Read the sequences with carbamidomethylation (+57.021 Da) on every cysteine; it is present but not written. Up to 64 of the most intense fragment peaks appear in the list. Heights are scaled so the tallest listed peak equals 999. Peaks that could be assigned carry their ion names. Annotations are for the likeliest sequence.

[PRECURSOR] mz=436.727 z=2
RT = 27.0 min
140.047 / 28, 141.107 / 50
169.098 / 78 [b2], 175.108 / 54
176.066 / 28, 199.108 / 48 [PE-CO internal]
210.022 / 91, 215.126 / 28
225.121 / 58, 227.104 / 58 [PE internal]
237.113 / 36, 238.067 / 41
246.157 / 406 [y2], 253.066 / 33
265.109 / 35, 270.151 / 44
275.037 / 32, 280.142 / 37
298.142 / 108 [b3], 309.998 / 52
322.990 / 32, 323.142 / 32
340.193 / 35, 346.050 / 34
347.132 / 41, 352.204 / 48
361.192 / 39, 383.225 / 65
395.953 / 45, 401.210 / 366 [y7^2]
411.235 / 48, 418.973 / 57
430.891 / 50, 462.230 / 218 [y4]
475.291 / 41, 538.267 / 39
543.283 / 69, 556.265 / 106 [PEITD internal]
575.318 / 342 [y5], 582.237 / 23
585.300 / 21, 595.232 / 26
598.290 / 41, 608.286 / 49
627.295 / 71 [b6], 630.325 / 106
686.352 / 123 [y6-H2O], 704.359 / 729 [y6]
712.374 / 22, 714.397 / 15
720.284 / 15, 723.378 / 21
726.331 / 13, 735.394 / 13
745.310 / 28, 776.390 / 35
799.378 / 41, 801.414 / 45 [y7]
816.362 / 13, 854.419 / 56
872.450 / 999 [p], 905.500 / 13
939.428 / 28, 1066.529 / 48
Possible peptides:
  APEITDAR - confident
PTMs: none; Formula: C36H61N11O14; Theoretical neutral mass: 871.4399 Da; Intensity explained: 65%; Precursor neutral mass: 871.439 Da; Residues the ladder does not order: T5-D6, A7-R8

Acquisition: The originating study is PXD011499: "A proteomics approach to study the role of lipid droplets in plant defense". The origin of the sample is Arabidopsis thaliana. Sample details: material: leaf lipid droplets. Proteins were cut into peptides with trypsin. Acquisition was done on TripleTOF 5600.